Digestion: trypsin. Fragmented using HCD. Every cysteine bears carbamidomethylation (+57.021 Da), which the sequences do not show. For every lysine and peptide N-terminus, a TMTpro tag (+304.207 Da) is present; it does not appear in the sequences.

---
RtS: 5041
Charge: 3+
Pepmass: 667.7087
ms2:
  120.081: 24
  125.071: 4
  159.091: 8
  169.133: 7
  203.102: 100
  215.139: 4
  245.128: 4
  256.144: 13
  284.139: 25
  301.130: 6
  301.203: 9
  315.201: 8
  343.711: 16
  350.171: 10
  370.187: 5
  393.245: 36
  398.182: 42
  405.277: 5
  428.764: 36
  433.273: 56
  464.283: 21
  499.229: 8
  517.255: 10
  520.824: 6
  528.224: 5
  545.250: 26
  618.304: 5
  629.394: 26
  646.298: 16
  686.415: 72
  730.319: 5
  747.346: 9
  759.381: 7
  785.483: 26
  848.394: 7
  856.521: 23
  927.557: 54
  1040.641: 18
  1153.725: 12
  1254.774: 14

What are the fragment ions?
120.081 is Imm-F | 159.091 is Imm-W | 203.102 is y2 | 215.139 is internal IT | 245.128 is internal FP | 256.144 is internal PW-28 | 284.139 is internal PW | 301.130 is internal WN | 350.171 is y3 | 398.182 is internal PWN | 405.277 is a1 | 433.273 is b1 | 499.229 is internal TPWN | 545.250 is internal PWNF | 629.394 is b3 | 686.415 is b4 | 730.319 is y6-17 | 747.346 is y6 | 785.483 is b5 | 848.394 is y7 | 856.521 is b6 | 927.557 is b7 | 1040.641 is b8 | 1153.725 is b9 | 1254.774 is b10

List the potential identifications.
QPVGVAAIITPWNFPS
Posterior probability: 0.99